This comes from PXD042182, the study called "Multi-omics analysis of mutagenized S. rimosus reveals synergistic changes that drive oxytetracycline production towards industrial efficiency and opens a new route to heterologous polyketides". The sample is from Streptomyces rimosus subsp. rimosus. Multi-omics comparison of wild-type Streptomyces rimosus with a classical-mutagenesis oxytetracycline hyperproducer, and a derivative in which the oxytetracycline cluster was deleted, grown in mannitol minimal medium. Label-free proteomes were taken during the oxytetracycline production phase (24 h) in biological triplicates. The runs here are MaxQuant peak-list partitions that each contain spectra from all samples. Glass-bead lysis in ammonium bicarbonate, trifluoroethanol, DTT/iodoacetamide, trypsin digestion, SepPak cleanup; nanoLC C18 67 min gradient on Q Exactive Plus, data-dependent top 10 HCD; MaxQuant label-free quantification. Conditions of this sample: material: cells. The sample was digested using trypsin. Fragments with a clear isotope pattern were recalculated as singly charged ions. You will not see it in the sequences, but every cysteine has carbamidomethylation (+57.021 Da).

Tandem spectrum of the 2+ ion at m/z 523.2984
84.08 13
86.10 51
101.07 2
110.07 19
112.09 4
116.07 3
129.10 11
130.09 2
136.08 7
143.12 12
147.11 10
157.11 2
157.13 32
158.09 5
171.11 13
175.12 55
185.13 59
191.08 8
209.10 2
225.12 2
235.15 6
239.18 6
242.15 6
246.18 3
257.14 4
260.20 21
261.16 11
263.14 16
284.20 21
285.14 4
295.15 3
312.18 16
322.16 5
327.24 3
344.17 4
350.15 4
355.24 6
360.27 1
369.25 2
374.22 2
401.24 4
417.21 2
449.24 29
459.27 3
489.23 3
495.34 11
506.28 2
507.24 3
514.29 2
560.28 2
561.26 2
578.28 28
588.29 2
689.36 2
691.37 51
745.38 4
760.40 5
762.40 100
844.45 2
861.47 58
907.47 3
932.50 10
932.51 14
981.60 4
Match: LAVALEHHR
Conf.: 99%
Modified residues: none | Precursor mass error: -0.6 ppm | Explained intensity: 74% | Bond coverage: 8 of 8 | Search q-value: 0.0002 | Protein: HTH-type transcriptional regulator RhmR (rhmR, A0ABY3YY42) | Taxon: Streptomyces rimosus | Observed mass: 1044.582 Da
Fragment annotation: y1 at 175.12, y2 at 312.18, y3 at 449.24, y4 at 578.28, y5 at 691.37, y6 at 762.40, y7 at 861.47, y8 at 932.51, b2 at 185.13, b3 at 284.20, b4 at 355.24, y1-H2O at 157.11, y1-NH3 at 158.09, y2-NH3 at 295.15, y6-NH3 at 745.38, y7-NH3 at 844.45, a2 at 157.13, a4 at 327.24, prec-H2O^2 at 514.29, AV-CO internal at 143.12, AV internal at 171.11, AVA internal at 242.15, L/I immonium at 86.10, H immonium at 110.07, R-NH3 immonium at 112.09